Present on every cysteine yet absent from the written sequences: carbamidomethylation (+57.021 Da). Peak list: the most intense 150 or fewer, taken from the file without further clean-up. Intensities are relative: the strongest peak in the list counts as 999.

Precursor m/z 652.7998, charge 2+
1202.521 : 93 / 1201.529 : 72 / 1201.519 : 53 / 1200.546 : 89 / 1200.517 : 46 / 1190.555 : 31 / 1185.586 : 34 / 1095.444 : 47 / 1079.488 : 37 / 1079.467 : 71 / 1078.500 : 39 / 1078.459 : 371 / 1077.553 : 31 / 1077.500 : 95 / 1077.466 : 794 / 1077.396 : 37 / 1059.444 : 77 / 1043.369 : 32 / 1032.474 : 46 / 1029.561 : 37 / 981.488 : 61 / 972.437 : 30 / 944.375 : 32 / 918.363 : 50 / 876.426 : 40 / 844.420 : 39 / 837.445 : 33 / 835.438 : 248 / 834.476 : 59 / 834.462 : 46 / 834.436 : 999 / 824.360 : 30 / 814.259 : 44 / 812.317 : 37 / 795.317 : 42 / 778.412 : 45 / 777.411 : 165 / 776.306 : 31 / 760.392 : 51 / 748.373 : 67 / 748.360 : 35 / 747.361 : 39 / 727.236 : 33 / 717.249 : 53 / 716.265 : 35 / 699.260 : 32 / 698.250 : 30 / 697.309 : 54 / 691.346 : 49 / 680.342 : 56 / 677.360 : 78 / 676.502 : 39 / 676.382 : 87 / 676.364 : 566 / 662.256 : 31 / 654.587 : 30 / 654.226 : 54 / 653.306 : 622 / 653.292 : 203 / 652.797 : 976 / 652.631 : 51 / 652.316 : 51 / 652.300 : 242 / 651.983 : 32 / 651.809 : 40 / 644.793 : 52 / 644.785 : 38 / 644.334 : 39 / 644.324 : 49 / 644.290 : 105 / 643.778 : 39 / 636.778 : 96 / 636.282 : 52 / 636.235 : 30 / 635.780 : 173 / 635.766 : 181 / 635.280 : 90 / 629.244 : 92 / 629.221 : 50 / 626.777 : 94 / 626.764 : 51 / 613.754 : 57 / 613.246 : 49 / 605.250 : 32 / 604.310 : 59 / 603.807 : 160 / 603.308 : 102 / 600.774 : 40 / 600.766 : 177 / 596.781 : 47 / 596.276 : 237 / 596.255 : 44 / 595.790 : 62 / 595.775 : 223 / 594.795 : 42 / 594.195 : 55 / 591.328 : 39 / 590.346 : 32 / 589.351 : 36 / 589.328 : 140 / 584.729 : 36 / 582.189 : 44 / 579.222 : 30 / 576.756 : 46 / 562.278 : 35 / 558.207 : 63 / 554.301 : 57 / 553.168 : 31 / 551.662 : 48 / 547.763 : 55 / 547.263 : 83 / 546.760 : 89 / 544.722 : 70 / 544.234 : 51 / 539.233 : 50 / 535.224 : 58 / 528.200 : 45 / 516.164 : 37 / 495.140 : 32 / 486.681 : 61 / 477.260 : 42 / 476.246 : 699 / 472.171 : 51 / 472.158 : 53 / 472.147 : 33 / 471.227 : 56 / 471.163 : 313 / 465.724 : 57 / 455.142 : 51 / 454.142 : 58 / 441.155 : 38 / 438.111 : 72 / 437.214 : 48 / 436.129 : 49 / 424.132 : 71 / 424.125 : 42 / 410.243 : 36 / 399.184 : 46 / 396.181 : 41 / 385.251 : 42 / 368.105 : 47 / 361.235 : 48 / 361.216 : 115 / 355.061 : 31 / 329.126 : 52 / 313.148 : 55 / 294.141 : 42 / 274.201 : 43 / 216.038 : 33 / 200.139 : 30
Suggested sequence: NLY(+79.97)GTSIDSVR [high, 99%]
Modified residues: phosphorylation on Y3
Formula: C52H86N15O22P
Theoretical neutral mass: 1303.5809 Da
Precursor mass error: +3.1 ppm
Matched intensity: 45%
Cleavages seen: 8 of 10
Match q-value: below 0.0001
Source protein: Protein PALS1 (PALS1, Q8N3R9)
Location: 554-564
Species: Homo sapiens
Order not shown by the fragments: S9-R11
Ion assignments:
200.139: a2
361.216: y3
454.142: b3-NH3
471.163: b3
476.246: y4
539.233: y9++
589.328: y5
595.775: y10++
596.276: y10++ 13C
596.781: y10++ 13C2
603.807: p-H3PO4++
604.310: p-H3PO4++ 13C
644.290: p-NH3++
652.797: p++
676.364: y6
698.250: b6-H2O
716.265: b6
760.392: y7-NH3
777.411: y7
778.412: y7 13C
812.317: b7-NH3
834.436: y8
835.438: y8 13C
944.375: b8
1059.444: y9-H2O
1077.466: y9
1190.555: y10

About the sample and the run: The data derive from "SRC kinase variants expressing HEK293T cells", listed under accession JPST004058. This sample is of Homo sapiens origin. Sample conditions: strain: HEK293T; material: cell lysate; extract: TiO2 phosphopeptide enrichment. Digest: trypsin.